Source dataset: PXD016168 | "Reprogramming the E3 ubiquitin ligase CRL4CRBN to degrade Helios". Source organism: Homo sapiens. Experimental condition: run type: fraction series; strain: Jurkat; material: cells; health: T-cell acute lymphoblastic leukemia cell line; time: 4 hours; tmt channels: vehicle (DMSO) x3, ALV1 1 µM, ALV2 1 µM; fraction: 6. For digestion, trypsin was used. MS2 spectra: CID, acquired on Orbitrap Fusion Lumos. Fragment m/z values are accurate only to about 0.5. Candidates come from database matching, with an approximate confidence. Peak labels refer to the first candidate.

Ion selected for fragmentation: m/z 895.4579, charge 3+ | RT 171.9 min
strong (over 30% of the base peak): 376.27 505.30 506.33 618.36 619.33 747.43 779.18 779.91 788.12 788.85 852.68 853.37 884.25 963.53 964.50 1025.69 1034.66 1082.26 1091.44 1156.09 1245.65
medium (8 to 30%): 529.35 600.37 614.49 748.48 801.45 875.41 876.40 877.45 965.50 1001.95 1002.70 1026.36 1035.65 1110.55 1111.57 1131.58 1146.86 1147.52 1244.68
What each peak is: y2 = 505.30, y1 = 376.27, b13^2 = 788.12, b14-H2O^2 = 852.68, y6 = 963.53, y4 = 747.43, y3 = 618.36, y2+i = 506.33, y5 = 876.40, y7 = 1110.55, b4 = 600.37, b10 = 1244.68, b3 = 529.35, b9 = 1131.58
Sequence: (tmt)-VSIAAEDDTLDNTFSEELEK(tmt)
Estimated probability: 99%
Modified residues: a TMT 6/10/11-plex tag on the N-terminus and a TMT 6/10/11-plex tag on K20 | Monoisotopic mass: 2683.3482 Da | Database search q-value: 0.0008 | Organism: Homo sapiens